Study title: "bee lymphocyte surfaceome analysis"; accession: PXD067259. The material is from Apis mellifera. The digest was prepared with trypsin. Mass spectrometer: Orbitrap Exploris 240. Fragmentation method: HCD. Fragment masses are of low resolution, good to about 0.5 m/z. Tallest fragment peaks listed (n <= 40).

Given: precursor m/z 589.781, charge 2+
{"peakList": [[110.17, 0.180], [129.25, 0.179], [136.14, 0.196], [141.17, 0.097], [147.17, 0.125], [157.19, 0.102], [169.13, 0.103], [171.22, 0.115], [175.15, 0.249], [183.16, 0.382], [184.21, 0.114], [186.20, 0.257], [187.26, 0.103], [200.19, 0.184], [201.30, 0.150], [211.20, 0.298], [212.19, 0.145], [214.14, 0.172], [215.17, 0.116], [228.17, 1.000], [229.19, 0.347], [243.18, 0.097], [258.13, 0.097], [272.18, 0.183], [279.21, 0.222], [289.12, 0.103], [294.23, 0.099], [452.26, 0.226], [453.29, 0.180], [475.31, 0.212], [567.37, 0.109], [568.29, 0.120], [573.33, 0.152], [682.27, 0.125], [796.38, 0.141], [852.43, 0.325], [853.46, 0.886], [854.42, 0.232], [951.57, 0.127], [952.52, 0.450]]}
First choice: LNVGNNDYNR
ID confidence: confident, 99%
Theoretical neutral mass: 1177.5476 Da | Matched intensity: 36% | Measured neutral mass: 1177.547 Da | Order taken from the database: L1-N2, G4-N6
Annotation: 136.14 -> Y immonium, 157.19 -> y(1)-18, 175.15 -> y(1), 200.19 -> a(2), 211.20 -> b(2)-17, 228.17 -> b(2), 272.18 -> y(2)-17, 289.12 -> y(2), 452.26 -> y(3), 567.37 -> y(4), 852.43 -> y(7), 951.57 -> y(8)